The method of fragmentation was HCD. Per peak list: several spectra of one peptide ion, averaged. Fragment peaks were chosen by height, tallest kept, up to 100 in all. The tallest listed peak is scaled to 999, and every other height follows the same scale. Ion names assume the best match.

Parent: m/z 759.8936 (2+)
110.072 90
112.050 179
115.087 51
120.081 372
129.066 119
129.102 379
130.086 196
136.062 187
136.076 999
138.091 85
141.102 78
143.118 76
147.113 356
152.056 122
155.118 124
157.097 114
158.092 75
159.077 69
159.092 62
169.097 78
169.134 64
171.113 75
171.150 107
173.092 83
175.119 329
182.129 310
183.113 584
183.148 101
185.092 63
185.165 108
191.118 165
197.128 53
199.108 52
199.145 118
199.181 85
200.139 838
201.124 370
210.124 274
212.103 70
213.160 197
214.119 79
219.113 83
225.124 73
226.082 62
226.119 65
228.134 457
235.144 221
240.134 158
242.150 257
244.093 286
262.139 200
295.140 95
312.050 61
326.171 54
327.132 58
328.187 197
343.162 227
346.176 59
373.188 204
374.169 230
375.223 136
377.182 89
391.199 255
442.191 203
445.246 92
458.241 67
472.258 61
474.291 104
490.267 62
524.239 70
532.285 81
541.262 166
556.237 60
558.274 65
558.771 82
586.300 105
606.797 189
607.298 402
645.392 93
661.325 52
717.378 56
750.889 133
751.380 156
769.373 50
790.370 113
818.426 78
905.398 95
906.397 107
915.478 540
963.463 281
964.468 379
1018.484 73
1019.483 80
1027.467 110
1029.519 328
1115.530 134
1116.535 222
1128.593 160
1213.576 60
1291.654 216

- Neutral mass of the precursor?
  It comes to 1517.773 Da, via (m/z − 1.00728) × 2.

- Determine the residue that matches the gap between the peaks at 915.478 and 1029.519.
  The match is asparagine (N): gap 114.041, residue mass 114.043.

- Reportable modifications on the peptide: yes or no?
  Modifications to report: none.

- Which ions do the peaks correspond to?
  129.102 is y1-H2O+ | 130.086 is y1-NH3+ | 136.076 is imm. Y | 147.113 is y1+ | 200.139 is a2+ | 210.124 is b2-H2O+ | 228.134 is b2+ | 262.139 is y2+ | 328.187 is internal VID | 343.162 is internal NEV | 373.188 is b3-H2O+ | 374.169 is b3-NH3+ | 375.223 is y3+ | 377.182 is internal YVN | 391.199 is b3+ | 442.191 is internal PTNE | 458.241 is y8++ | 472.258 is b4-H2O+ | 474.291 is y4+ | 490.267 is b4+ | 541.262 is internal PTNEV | 586.300 is b5-H2O+ | 717.378 is y6+ | 750.889 is parent-H2O++ | 751.380 is parent-NH3++ | 818.426 is y7+ | 915.478 is y8+ | 1029.519 is y9+ | 1128.593 is y10+ | 1291.654 is y11+

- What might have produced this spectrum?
  - QVYVNPTNEVIDK, secure

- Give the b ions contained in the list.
  b2, b3 and b4.